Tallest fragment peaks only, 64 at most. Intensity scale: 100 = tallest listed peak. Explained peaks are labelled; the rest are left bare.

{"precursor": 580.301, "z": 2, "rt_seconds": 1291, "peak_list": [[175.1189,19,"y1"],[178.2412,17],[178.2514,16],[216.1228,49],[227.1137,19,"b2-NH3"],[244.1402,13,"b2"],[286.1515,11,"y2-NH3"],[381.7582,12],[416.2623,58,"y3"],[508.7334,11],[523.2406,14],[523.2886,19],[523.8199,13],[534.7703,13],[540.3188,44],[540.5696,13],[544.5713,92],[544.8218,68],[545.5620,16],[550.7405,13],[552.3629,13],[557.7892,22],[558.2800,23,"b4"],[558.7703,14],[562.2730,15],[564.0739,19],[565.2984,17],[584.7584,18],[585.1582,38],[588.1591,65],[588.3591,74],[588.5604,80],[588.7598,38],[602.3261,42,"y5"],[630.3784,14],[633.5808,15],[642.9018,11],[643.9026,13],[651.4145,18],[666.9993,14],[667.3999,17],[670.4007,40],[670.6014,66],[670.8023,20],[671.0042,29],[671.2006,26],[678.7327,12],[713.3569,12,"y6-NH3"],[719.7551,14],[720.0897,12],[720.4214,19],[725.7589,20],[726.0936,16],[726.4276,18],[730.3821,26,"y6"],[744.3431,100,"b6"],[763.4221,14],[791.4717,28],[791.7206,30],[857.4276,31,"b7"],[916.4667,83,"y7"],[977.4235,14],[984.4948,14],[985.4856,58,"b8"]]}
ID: SRWQGELQR
Certainty: 99%
Modifications: none
Share of listed intensity explained: 27%
Bond coverage: 6 of 8
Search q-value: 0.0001
From protein: General transcription factor 3C polypeptide 1 (GTF3C1, Q12789)
Location: 187-195
Organism: Homo sapiens
Measured neutral mass: 1158.587 Da

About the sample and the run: Sample source (organism): Homo sapiens. Sample conditions: material: CD34-enriched hematopoietic progenitor cells from mobilized blood; clinical group: benign (no hematological malignancy); extract: HLA class I peptides (W6/32 immunoaffinity); method: nano-LC-MS/MS, Orbitrap Fusion Lumos, CID, positive. The spectra come from peptides that were not subjected to protease digestion. For these spectra the fragmentation method was CID.